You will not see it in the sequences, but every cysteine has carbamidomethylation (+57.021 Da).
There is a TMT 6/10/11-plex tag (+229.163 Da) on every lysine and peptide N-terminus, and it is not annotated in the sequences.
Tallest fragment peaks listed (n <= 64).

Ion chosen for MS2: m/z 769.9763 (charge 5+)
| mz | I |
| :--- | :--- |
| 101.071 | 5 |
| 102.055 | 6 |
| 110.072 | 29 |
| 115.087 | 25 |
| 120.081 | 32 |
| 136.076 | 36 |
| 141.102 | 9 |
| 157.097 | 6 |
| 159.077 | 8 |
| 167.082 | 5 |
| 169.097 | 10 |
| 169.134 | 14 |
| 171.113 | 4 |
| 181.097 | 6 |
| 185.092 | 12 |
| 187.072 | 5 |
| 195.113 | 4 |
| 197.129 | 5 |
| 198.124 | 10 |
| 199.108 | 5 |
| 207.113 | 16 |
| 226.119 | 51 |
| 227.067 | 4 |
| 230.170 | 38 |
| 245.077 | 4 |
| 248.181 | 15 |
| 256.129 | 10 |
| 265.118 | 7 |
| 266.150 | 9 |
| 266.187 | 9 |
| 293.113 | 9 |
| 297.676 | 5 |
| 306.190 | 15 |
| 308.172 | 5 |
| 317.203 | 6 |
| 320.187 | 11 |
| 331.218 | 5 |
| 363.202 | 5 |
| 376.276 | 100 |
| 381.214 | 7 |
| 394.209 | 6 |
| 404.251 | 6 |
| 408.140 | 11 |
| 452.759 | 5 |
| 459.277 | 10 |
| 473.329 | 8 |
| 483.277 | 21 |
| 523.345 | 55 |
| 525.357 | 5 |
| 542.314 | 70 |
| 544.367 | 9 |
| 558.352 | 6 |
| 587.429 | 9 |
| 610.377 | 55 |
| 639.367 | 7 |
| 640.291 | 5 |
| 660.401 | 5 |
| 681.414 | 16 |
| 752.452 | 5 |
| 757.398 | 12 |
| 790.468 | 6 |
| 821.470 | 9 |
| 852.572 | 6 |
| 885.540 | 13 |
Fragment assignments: none made
Top hit: no reliable match
Neutral mass: 3844.845 Da

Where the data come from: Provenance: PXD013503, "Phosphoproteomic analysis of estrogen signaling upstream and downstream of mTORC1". In terms of species, the sample is from Homo sapiens. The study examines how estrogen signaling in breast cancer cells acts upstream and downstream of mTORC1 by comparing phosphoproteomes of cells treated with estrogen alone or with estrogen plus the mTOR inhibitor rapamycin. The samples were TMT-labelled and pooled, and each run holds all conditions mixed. Recorded for this sample: strain: MCF-7; material: cells; mixed conditions: estrogen; estrogen plus rapamycin. Run on Q Exactive.